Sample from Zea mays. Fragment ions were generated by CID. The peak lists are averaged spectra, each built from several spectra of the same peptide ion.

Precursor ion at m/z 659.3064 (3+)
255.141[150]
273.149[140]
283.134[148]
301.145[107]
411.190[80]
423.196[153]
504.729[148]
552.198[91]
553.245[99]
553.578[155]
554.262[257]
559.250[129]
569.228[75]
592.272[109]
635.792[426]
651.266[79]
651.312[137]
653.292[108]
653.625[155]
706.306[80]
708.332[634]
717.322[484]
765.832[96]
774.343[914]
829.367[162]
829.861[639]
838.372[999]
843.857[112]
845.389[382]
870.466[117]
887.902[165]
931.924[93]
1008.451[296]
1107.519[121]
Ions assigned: 651.31 is y6, 708.33 is y7, 845.39 is y8, 423.20 is y8^2, 1008.45 is y9, 504.73 is y9^2, 1107.52 is y10, 554.26 is y10^2, 635.79 is y11^2, 717.32 is y12^2, 774.34 is y13^2, 838.37 is y14^2, 887.90 is y15^2, 592.27 is y15^3, 301.15 is b4, 706.31 is b7, 765.83 is y13-NH3^2, 829.37 is y14-H2O^2, 829.86 is y14-NH3^2, 283.13 is b4-H2O, 411.19 is b5-H2O, 273.15 is a4, 653.29 is p-H2O^3, 653.63 is p-NH3^3, 569.23 is int(QNYY)
Peptide: GGSVQNYYVYHGGTNFGR, firm, 99%
PTMs: none | Chemical formula: C88H122N26O27 | Residues whose order the peaks leave open: G1-S3, G13-R18